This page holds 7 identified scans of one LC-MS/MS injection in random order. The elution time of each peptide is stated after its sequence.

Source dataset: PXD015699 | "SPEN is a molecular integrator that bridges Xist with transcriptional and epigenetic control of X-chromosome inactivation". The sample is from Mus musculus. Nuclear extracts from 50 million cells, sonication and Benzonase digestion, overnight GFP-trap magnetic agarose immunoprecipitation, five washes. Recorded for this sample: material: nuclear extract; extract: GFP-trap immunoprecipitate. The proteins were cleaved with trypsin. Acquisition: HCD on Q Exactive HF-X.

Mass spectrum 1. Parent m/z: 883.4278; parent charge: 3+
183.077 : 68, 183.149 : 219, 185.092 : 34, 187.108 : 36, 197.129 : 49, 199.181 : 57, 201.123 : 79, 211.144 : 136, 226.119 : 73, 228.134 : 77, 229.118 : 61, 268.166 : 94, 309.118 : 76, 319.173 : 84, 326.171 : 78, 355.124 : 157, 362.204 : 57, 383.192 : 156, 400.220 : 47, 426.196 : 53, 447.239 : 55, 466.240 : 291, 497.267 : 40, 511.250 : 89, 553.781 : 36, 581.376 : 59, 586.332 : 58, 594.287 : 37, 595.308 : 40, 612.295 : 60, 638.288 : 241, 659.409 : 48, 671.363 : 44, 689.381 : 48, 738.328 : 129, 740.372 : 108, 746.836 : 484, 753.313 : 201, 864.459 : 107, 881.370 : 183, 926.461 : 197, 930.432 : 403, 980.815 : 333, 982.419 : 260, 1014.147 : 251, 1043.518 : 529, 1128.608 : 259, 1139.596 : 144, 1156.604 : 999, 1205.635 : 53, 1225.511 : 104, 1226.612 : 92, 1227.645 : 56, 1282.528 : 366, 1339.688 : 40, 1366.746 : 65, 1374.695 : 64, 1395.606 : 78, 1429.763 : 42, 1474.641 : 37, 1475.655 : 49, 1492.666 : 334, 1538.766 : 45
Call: EVIMRADDLLPLGDQTQDGDFGSR
Assignment confidence: near certain
Other contenders: nothing close
Fragment annotation:
ion	m/z
y3+	319.173
y4+	466.240
y6+	638.288
y7+	753.313
y8+	881.370
y9+	982.419
y11+	1225.511
y12+	1282.528
y13+	1395.606
y14+	1492.666
y14++	746.836
b2+	229.118
b8+	930.432
b9+	1043.518
b10+	1156.604
b12+	1366.746
y14-H2O+	1474.641
y14-NH3+	1475.655
y14-NH3++	738.328
a2+	201.123
a10+	1128.608
int(LP-CO)	183.149
int(LP)	211.144
int(PLG)	268.166
int(PLGD)	383.192
int(PLGDQ)	511.250
int(PLGDQT)	612.295
tR = 77.3 min

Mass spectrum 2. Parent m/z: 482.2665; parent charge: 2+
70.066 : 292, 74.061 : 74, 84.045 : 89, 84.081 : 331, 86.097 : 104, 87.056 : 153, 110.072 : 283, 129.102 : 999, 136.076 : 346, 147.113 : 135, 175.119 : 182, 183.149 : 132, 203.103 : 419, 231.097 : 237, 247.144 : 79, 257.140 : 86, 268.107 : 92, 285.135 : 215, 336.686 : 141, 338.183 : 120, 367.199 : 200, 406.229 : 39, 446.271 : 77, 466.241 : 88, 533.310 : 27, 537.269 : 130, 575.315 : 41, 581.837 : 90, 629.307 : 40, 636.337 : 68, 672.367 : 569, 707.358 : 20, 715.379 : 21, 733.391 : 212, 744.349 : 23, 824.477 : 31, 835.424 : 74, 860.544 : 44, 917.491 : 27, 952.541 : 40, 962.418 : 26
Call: KYPESLAR
Assignment confidence: near certain
Other contenders: nothing close
Fragment annotation:
ion	m/z
y1+	175.119
y4+	446.271
y5+	575.315
y6+	672.367
y6++	336.686
y7+	835.424
immonium P	70.066
immonium E-H2O	84.045
immonium K-NH3	84.081
immonium L/I	86.097
immonium Y	136.076
Probably mixed in: TEPVMGTTK (2+), giving y1+ 147.113, b2+ 231.097, y4+ 406.229, y5+ 537.269, y6+ 636.337, y7+ 733.391
tR = 24.7 min

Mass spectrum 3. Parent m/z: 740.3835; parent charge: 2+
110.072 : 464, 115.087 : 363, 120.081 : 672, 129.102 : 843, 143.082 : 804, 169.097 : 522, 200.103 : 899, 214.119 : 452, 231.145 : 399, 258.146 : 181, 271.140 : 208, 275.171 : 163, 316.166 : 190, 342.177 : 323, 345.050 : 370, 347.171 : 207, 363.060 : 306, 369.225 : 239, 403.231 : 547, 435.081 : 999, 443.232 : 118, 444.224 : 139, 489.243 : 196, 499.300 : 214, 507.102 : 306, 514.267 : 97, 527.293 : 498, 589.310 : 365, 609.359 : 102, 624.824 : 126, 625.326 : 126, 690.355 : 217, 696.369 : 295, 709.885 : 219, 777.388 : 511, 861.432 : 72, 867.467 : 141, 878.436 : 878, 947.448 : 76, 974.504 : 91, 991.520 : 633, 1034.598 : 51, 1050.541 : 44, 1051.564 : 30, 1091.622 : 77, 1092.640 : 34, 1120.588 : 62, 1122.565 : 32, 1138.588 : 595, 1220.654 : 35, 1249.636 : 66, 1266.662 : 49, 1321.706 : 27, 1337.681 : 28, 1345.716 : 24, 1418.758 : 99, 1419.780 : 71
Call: AAAQFLTSTWGAQK
Assignment confidence: near certain
Other contenders: nothing close
Fragment annotation:
ion	m/z
y2+	275.171
y4+	403.231
y5+	589.310
y6+	690.355
y7+	777.388
y8+	878.436
y9+	991.520
y10+	1138.588
y12+	1337.681
b2+	143.082
b3+	214.119
b4+	342.177
b5+	489.243
y1-H2O+	129.102
y2-NH3+	258.146
y10-H2O+	1120.588
y11-H2O++	624.824
a2+	115.087
int(AQ)	200.103
int(AAQ)	271.140
int(AQF)	347.171
immonium F	120.081
y11-H2O++ 13C	625.326
tR = 58.9 min

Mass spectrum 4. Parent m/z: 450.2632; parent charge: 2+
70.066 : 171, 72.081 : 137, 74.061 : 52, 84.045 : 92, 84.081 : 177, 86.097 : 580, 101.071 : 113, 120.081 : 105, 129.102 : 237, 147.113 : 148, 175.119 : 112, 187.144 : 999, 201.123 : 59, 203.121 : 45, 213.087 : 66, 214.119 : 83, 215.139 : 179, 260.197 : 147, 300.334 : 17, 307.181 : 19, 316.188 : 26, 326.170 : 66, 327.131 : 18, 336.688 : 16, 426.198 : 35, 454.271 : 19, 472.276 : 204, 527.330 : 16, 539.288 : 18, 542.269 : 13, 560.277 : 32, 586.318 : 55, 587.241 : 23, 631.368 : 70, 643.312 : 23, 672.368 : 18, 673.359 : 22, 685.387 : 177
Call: TIVNPDIK
Assignment confidence: near certain
Other contenders: nothing close
Fragment annotation:
ion	m/z
y1+	147.113
y2+	260.197
y4+	472.276
y5+	586.318
y6+	685.387
b2+	215.139
y1-H2O+	129.102
a1+	74.061
a2+	187.144
int(PD)	213.087
int(VN)	214.119
int(PDI)	326.170
int(NPD)	327.131
int(VNPD)	426.198
immonium P	70.066
immonium V	72.081
immonium K-NH3	84.081
immonium L/I	86.097
tR = 34.7 min

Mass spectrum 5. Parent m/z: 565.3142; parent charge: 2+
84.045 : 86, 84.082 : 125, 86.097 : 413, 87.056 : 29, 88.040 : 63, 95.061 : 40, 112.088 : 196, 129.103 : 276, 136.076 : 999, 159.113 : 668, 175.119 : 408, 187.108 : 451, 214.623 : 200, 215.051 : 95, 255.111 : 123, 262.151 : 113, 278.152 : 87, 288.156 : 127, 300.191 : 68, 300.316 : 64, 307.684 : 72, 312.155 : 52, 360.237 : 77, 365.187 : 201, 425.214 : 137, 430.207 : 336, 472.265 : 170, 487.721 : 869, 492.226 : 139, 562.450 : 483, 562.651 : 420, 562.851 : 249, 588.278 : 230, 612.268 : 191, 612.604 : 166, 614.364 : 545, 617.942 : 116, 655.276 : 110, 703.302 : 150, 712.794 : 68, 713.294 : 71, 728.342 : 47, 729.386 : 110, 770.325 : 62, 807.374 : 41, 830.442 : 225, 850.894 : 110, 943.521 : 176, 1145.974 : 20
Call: SVLTDPDKVR
Assignment confidence: near certain
Other contenders: nothing close
Fragment annotation:
ion	m/z
y1+	175.119
y5+	614.364
y5++	307.684
y6+	729.386
y7+	830.442
y8+	943.521
y8++	472.265
b2+	187.108
b3+	300.191
b7+	728.342
a2+	159.113
immonium K-NH3	84.082
immonium L/I	86.097
immonium D	88.040
immonium R-NH3	112.088
tR = 29.3 min

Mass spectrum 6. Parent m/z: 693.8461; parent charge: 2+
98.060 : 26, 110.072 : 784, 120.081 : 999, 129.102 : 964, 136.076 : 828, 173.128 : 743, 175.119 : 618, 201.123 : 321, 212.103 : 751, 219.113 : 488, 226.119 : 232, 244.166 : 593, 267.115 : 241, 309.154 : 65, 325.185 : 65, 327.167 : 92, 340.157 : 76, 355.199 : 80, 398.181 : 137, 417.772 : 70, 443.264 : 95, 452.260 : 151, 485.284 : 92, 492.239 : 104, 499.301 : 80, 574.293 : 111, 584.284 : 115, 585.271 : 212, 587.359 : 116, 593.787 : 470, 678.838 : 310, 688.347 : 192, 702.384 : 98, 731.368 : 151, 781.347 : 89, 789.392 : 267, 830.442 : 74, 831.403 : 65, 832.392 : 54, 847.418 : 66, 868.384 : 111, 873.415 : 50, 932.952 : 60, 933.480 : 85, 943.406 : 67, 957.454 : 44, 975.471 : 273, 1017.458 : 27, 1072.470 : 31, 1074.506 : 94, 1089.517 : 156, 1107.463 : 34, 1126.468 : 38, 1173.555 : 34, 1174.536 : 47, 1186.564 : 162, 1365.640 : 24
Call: SLPNWTNMAQPK
Assignment confidence: near certain
Other contenders: nothing close
Fragment annotation:
ion	m/z
y2+	244.166
y4+	443.264
y6+	688.347
y7+	789.392
y8+	975.471
y9+	1089.517
y10+	1186.564
y10++	593.787
b2+	201.123
y1-H2O+	129.102
y3-NH3+	355.199
y8-H2O+	957.454
y10-NH3++	585.271
a2+	173.128
int(LPN)	325.185
int(PNW)	398.181
tR = 57.2 min

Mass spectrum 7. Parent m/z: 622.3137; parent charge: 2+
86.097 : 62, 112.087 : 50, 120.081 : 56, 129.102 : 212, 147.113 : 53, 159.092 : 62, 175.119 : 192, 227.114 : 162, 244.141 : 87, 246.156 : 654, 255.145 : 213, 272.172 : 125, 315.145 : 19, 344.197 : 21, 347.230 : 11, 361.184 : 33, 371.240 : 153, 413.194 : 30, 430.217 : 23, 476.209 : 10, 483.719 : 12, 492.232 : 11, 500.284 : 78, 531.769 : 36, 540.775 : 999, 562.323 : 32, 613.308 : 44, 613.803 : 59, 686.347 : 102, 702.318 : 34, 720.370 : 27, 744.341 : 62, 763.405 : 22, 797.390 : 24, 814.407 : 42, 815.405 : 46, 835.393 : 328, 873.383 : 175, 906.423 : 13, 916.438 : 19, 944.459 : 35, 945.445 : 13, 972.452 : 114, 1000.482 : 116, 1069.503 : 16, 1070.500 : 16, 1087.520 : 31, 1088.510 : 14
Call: SRWQGEEVPR
Assignment confidence: near certain
Other contenders: nothing close
Fragment annotation:
ion	m/z
y1+	175.119
y2+	272.172
y3+	371.240
y4+	500.284
y6+	686.347
y7+	814.407
y8+	1000.482
b2+	244.141
b3+	430.217
b6+	744.341
b7+	873.383
b8+	972.452
b9+	1069.503
y2-NH3+	255.145
y8-NH3++	492.232
b2-NH3+	227.114
b3-NH3+	413.194
a8+	944.459
p-H2O++	613.308
p-NH3++	613.803
immonium R-NH3	112.087
immonium W	159.092
b9+ 13C	1070.500
tR = 27.3 min